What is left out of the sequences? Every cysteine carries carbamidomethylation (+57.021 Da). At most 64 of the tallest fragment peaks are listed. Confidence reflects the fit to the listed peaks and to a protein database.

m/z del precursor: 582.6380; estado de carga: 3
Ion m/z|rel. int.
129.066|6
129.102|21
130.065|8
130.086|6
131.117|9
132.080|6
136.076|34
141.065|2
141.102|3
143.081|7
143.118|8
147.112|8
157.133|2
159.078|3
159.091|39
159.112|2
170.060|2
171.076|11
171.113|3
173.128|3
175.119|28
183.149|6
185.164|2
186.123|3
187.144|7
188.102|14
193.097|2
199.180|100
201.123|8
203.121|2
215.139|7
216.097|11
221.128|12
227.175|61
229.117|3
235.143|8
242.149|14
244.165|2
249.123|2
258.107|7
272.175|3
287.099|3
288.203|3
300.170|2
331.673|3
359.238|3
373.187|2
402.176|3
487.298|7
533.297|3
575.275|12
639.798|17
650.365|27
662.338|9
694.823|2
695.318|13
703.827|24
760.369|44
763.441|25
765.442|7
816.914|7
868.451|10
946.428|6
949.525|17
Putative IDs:
* LLIQESVWDEAMRR (confident)
Formula: C76H124N22O23S
Calculated monoisotopic mass: 1744.8930 Da
Explained intensity: 53%
Backbone bonds with an ion: 8 of 13
Protein: Aldehyde dehydrogenase family 16 member A1 (ALDH16A1, Q8IZ83)
Residues: 309-322
Taxon: Homo sapiens
Observed mass: 1744.892 Da
Fragment annotation:
m/z 175.119: y1
m/z 533.297: y4
m/z 662.338: y5
m/z 331.673: y5²⁺
m/z 575.275: y9²⁺
m/z 639.798: y10²⁺
m/z 703.827: y11²⁺
m/z 760.369: y12²⁺
m/z 816.914: y13²⁺
m/z 227.175: b2
m/z 694.823: y11-H2O²⁺
m/z 695.318: y11-NH3²⁺
m/z 765.442: b7-H2O
m/z 199.180: a2
m/z 242.149: int. IQ
m/z 258.107: int. QE
m/z 373.187: int. SVW
m/z 159.091: Imm-W

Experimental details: Species sampled: Homo sapiens. The sample: strain: M9-ENL1; material: cell lysate; extract: neutravidin pull-down with biotinylated micheliolide probe. The peptides result from digestion with trypsin. Fragmentation by HCD; spectra measured on Q Exactive Plus.